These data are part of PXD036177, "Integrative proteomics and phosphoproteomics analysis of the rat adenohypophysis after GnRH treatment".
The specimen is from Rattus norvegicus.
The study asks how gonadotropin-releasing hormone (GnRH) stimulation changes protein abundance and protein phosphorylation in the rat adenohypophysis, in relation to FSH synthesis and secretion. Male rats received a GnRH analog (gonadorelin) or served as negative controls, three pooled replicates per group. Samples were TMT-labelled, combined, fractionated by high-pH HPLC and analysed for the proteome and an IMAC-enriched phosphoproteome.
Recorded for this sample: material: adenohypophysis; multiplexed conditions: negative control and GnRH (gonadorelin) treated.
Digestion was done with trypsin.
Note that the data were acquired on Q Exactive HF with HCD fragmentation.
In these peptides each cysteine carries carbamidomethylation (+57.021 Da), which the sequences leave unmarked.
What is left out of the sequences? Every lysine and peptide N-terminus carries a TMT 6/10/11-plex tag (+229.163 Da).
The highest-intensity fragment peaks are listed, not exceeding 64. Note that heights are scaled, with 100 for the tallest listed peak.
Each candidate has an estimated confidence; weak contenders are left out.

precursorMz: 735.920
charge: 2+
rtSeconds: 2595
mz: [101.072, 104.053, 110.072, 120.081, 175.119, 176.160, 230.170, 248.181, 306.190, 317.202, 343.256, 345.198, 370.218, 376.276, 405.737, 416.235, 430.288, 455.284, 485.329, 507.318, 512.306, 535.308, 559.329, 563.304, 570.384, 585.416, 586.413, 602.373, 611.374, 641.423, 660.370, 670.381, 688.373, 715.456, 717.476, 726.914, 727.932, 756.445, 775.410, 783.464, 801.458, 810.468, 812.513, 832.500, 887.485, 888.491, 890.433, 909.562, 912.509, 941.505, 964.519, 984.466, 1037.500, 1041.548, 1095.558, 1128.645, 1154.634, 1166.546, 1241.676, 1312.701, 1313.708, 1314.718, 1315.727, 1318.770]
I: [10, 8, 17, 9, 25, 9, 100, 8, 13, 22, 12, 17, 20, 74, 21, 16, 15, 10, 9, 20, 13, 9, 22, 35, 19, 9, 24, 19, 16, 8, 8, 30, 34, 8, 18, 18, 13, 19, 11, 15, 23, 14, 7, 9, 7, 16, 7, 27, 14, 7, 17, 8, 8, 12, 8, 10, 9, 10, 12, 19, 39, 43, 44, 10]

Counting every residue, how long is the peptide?
8 residues in total.

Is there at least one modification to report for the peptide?
No.

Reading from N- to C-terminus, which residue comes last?
Lysine, symbol K.

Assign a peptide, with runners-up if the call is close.
SLEEIYMK (prob. 99%)

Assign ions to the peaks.
376.28 is y1 | 507.32 is y2 | 670.38 is y3 | 783.46 is y4 | 912.51 is y5 | 1041.55 is y6 | 1154.63 is y7 | 317.20 is b1 | 430.29 is b2 | 559.33 is b3 | 688.37 is b4 | 801.46 is b5 | 964.52 is b6 | 1095.56 is b7 | 726.91 is precursor-18^2+ | 104.05 is immonium M | 230.17 is intact tag
Probable second peptide in the scan: DAFPPLPEK, charge 2, m/z 736.43; its peaks: 416.24 is b2 | 563.30 is b3 | 602.37 is y3 | 715.46 is y4 | 812.51 is y5 | 909.56 is y6